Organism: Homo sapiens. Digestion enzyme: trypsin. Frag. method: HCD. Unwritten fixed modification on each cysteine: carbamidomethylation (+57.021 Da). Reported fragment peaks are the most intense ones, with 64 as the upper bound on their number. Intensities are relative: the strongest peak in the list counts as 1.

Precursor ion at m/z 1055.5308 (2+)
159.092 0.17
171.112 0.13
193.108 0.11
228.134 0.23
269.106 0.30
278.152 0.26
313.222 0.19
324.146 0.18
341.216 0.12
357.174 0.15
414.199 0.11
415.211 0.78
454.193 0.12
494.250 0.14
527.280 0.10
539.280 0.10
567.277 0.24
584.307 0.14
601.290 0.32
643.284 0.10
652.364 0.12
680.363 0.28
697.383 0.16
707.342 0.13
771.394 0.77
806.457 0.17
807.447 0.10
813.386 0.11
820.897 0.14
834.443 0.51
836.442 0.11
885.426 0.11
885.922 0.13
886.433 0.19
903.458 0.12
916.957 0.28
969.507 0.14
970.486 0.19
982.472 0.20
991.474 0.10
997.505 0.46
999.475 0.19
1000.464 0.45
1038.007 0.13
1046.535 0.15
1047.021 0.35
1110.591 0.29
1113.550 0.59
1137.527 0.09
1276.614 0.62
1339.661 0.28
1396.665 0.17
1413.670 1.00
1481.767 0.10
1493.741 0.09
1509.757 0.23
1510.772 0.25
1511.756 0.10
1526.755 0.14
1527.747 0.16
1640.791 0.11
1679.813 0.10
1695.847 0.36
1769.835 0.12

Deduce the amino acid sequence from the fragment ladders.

With a charge of 2+, the precursor at m/z 1055.5308 amounts to 2109.047 Da as a neutral molecule.

y series, reading in from the C-terminus, initial value water plus a proton (19.018):
y2 278.152: +259.134 = a gap, perhaps K + M
y3 415.211: +137.059 = H
y4 601.290: +186.079 = W
y6 771.394: +170.104 = a gap, perhaps A + V, or G + L/I
y7 886.433: +115.039 = D
y8 1000.464: +114.031 = N
y9 1113.550: +113.086 = L/I
y10 1276.614: +163.064 = Y
y11 1413.670: +137.056 = H
y12 1526.755: +113.085 = L/I
y13 1640.791: +114.036 = N
y14 1769.835: +129.044 = E
Delta (MH+ - last y): 340.22 = a gap of unknown composition

We read the b series from the N-terminus, starting from a proton (1.007):
b2 171.112: +170.105 = a gap, perhaps A + V, or G + L/I
b3 228.134: +57.022 = G
b4 341.216: +113.082 = L/I
b6 584.307: +243.091 = a gap, perhaps D + Q, or E + N, or G + W
b7 697.383: +113.076 = L/I
b8 834.443: +137.060 = H
b9 997.505: +163.062 = Y
b10 1110.591: +113.086 = L/I
b12 1339.661: +229.070 = a gap, perhaps D + N
b13 1396.665: +57.004 = G
b14 1509.757: +113.092 = L/I
b15 1695.847: +186.090 = W
Taking water and the last b ion from MH+ leaves 396.20 = a gap of unknown composition

Reading, N- to C-terminus: [gap 170.105]GLENLHYLNDGLWH[gap 259.134] (unresolved stretches are given as masses). L = Leu or Ile.

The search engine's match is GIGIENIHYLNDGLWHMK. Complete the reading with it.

GI accounts for the 170.105 gap (calc. 170.106).
MK accounts for the 259.134 gap (calc. 259.135).
Its calculated mass is 2109.047 Da, and the precursor gives 2109.047.

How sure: secure
Identified fragments: y_2 278.152; y_3 415.211; y_4 601.290; y_6 771.394; y_7 886.433; y_8 1000.464; y_9 1113.550; y_10 1276.614; y_11 1413.670; y_11++ 707.342; y_12 1526.755; y_13 1640.791; y_13++ 820.897; y_14 1769.835; y_14++ 885.426; y_16++ 970.486; b_2 171.112; b_3 228.134; b_4 341.216; b_6 584.307; b_7 697.383; b_8 834.443; b_9 997.505; b_10 1110.591; b_12 1339.661; b_13 1396.665; b_14 1509.757; b_15 1695.847; b_16++ 916.957; b_17++ 982.472; b_6-NH3 567.277; b_7-NH3 680.363; a_4 313.222; a_9 969.507; a_14 1481.767; p-H2O++ 1046.535; p-NH3++ 1047.021; internal-HM 269.106; internal-WH 324.146; internal-IEN 357.174; internal-GIEN 414.199; internal-GLWH 494.250; immonium W 159.092; y_14++ iso1 885.922; b_14 iso1 1510.772; y_12 iso1 1527.747